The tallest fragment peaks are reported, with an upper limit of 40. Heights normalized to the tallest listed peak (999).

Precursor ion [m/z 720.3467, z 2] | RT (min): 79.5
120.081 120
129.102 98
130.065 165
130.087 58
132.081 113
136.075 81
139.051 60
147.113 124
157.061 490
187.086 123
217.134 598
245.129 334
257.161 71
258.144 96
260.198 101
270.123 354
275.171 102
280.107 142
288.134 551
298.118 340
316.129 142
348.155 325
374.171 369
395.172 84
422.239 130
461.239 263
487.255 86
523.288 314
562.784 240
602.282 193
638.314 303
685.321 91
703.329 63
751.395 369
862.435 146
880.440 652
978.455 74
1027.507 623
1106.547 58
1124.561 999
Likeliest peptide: EWPFELDTFQK (very high)
Chemical formula: C69H94N14O20; Theoretical neutral mass: 1438.6769 Da; Precursor error: +1.4 ppm; Matched intensity: 75%; From protein: SKI2 protein (SMACR_06856, A0A8S8ZM36); Position in protein: 320-330; Taxon: Sordaria macrospora; Observed mass: 1438.679 Da; Order not fixed by the main ion series: E1-W2
Peak assignments: 120.081 (immonium F), 129.102 (y1-H2O), 130.087 (y1-NH3), 147.113 (y1), 217.134 (PF-CO internal), 245.129 (PF internal), 257.161 (y2-H2O), 258.144 (y2-NH3), 275.171 (y2), 288.134 (a2), 298.118 (b2-H2O), 316.129 (b2), 374.171 (PFE internal), 395.172 (b3-H2O), 422.239 (y3), 487.255 (PFEL internal), 523.288 (y4), 562.784 (y9++), 602.282 (PFELD internal), 638.314 (y5), 703.329 (PFELDT internal), 751.395 (y6), 862.435 (y7-H2O), 880.440 (y7), 1027.507 (y8), 1106.547 (y9-H2O), 1124.561 (y9)

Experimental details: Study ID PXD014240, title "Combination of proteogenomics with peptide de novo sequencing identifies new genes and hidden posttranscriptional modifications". Source organism: Sordaria macrospora. Sample conditions: strain: R19027 (wild type); genotype: wild type; genome: PRJNA391581; material: mycelium; time: 7 days; medium: BMM liquid medium; method: trypsin digestion, pH 8. Digested with trypsin.